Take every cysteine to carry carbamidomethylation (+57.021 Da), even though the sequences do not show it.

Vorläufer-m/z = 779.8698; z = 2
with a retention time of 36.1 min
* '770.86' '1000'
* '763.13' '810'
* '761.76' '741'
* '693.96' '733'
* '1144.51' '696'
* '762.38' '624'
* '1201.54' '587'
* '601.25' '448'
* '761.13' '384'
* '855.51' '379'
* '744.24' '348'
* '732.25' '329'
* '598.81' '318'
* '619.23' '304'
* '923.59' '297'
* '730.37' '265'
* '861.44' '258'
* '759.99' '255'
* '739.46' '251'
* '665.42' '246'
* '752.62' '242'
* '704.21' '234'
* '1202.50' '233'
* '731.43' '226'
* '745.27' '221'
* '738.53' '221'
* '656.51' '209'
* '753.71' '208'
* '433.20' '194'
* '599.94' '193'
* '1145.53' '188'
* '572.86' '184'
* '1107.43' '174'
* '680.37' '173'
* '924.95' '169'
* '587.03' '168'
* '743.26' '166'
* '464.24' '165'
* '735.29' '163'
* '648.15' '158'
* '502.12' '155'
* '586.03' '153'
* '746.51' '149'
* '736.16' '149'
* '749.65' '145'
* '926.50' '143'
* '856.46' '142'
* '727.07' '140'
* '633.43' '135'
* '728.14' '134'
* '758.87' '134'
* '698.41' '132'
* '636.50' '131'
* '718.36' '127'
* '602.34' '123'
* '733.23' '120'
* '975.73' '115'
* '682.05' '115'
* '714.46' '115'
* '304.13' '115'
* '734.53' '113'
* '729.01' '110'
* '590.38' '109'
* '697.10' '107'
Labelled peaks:
- y2 +ER, 304.13
- y3 +E, 433.20
- y5 +SV, 619.23
- y6 +L, 732.25
- y7 +E, 861.44
- y10 +PGE, 1144.51
- y10++, 572.86
- y11 +G, 1201.54
- y13++ +GA, 665.42
- y14++ +G, 693.96
- y15++ +T, 744.24
- b9, 698.41
- y11++ or y5-H2O, 601.25
- p-H2O++, 770.86
- y6 13C, 733.23
- y10 13C, 1145.53
- y11 13C, 1202.50
Proposed peptides:
- ATGGAGPGEELSVEER (very high)
PTMs: none
Formula: C63H103N19O27
Calculated mass: 1557.7271 Da
Matched intensity: 38%
Bonds covered: 10 of 15
Observed mass: 1557.725 Da
Residues whose order the peaks leave open: G4-A5, P7-E9, S12-V13, E15-R16

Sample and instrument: Protease for the digest: trypsin. Ion dissociation was performed by CID. Fragment m/z values are accurate only to about 0.5.